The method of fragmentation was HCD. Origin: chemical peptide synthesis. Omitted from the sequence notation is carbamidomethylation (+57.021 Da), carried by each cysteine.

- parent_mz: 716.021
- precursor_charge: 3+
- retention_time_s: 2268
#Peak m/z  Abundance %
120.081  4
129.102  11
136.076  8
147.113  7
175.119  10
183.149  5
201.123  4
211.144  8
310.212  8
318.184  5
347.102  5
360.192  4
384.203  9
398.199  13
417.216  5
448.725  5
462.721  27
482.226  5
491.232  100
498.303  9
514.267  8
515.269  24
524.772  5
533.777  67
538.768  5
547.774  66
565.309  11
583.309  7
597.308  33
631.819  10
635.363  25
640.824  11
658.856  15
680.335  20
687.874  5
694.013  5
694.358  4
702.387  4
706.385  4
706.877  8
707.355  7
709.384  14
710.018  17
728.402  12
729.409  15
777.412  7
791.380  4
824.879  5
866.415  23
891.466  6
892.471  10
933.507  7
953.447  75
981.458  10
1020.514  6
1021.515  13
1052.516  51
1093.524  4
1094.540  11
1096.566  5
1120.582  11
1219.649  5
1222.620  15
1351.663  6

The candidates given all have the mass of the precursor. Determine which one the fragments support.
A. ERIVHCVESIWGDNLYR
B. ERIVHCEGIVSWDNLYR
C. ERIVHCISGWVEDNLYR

B fits best. The counts of b and y ions that match are 10 for A, 22 for B and 13 for C.

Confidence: high, 99%
Peak annotations:
136.076: Y immonium
175.119: y1
318.184: b5²⁺
347.102: internal CEG
398.199: b6²⁺
462.721: b7²⁺
482.226: b8-H2O²⁺
491.232: b8²⁺
498.303: b4
538.768: b9-H2O²⁺
547.774: b9²⁺
565.309: y4
583.309: y9²⁺
597.308: b10²⁺
631.819: b11-H2O²⁺
635.363: b5
640.824: b11²⁺
680.335: y5
710.018: p-H2O³⁺
791.380: b13²⁺
824.879: y13²⁺
866.415: y6
953.447: y7
981.458: b8
1052.516: y8
1094.540: b9
1222.620: y10
1351.663: y11